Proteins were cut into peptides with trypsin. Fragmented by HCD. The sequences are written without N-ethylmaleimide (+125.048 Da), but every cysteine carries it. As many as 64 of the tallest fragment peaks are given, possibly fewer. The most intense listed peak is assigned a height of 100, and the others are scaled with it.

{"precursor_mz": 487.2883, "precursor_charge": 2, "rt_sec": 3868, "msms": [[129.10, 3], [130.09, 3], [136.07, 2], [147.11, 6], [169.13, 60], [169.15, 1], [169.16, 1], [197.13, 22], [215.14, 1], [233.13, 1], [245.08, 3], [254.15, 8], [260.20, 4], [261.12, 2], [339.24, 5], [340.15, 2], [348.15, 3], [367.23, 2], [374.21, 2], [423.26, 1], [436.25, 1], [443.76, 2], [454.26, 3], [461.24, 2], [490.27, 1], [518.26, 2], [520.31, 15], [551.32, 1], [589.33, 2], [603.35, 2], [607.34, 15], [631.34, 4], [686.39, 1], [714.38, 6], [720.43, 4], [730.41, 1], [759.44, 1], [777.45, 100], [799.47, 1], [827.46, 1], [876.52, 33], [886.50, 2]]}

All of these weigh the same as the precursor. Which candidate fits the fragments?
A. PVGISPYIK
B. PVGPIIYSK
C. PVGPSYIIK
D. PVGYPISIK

PVGISPYIK, labeled A.

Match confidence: 99%
Fragment assignments: 129.10 is y1-H2O, 130.09 is y1-NH3, 136.07 is Y immonium, 147.11 is y1, 169.13 is a2, 197.13 is b2, 233.13 is PY-CO internal, 254.15 is b3, 260.20 is y2, 261.12 is PY internal, 339.24 is a4, 348.15 is SPY internal, 367.23 is b4, 374.21 is PYI internal, 423.26 is y3, 436.25 is b5-H2O, 454.26 is b5, 461.24 is ISPY internal, 520.31 is y4, 551.32 is b6, 589.33 is y5-H2O, 607.34 is y5, 686.39 is a7, 714.38 is b7, 720.43 is y6, 759.44 is y7-H2O, 777.45 is y7, 799.47 is a8, 827.46 is b8, 876.52 is y8